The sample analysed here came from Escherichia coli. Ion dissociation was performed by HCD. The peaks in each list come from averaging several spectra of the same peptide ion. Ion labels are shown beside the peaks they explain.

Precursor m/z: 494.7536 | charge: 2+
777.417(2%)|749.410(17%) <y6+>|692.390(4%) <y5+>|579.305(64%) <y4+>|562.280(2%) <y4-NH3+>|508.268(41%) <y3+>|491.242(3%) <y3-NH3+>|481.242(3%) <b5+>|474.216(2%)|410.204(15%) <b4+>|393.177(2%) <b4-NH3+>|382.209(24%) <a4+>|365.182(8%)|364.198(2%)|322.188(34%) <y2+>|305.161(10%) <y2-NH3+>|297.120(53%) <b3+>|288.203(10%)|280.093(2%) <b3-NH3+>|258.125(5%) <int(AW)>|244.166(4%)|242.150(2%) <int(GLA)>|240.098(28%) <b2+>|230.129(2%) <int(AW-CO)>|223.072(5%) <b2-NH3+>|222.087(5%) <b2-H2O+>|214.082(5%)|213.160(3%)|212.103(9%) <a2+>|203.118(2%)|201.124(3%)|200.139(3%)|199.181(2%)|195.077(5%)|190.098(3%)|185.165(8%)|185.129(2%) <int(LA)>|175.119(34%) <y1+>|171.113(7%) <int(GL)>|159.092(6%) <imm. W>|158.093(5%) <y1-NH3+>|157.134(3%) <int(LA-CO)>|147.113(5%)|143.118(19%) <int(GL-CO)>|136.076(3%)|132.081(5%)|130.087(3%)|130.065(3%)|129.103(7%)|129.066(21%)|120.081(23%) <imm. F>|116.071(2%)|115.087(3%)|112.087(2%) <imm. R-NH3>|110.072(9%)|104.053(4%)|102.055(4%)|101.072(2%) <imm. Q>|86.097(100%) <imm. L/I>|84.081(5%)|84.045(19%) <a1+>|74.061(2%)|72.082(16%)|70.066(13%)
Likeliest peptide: Q(pyro)QGLAWFR
Estimated confidence: confident, 99%
Other candidates: n/a
Molecular formula: C47H65N13O11
Calculated mass: 987.4927 Da
Matched intensity: 77%